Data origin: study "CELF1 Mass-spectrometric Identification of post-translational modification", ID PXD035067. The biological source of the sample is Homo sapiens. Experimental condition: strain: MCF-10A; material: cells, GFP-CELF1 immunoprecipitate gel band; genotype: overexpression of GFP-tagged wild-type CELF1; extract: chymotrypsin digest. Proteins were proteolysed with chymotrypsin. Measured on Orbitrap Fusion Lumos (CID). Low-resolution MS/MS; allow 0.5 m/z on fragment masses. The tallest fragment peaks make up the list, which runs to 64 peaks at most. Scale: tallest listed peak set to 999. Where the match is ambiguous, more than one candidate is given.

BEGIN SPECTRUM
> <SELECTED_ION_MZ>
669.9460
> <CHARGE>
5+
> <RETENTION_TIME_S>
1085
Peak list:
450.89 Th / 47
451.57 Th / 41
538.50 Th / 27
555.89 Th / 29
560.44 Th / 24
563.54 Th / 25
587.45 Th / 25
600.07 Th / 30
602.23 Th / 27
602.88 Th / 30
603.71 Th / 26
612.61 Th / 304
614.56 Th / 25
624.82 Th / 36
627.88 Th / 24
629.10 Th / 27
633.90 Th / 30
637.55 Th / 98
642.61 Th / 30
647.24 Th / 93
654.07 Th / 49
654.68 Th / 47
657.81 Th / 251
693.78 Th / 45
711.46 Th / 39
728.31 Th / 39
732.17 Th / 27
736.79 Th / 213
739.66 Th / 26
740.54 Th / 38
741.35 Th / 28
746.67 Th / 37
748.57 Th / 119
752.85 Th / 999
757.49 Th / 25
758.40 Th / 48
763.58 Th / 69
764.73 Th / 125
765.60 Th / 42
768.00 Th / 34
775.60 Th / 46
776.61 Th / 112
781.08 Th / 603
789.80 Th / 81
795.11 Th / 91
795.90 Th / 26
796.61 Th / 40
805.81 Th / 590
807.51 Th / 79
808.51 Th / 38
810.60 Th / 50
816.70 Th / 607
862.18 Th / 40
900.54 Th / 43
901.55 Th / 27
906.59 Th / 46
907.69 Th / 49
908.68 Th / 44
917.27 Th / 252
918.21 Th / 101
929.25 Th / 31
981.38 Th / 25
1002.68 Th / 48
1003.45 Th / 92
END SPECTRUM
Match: KVLPGMHHPIQM[Oxidation]KPADSEKNNAVEDRKLF - medium; KVLPGM[Oxidation]HHPIQMKPADSEKNNAVEDRKLF - very low
The doubt is over which residue is modified.
Source protein: CUGBP Elav-like family member 1 (CELF1, Q92879); Position in protein: 83-111
Ions assigned for the leading candidate: b20+++ 752.85, b14++ 805.81, y16++ 917.27, y6+ 807.51, y7+ 906.59, b8+ 900.54, y6+ M+1 808.51, b8+ M+1 901.55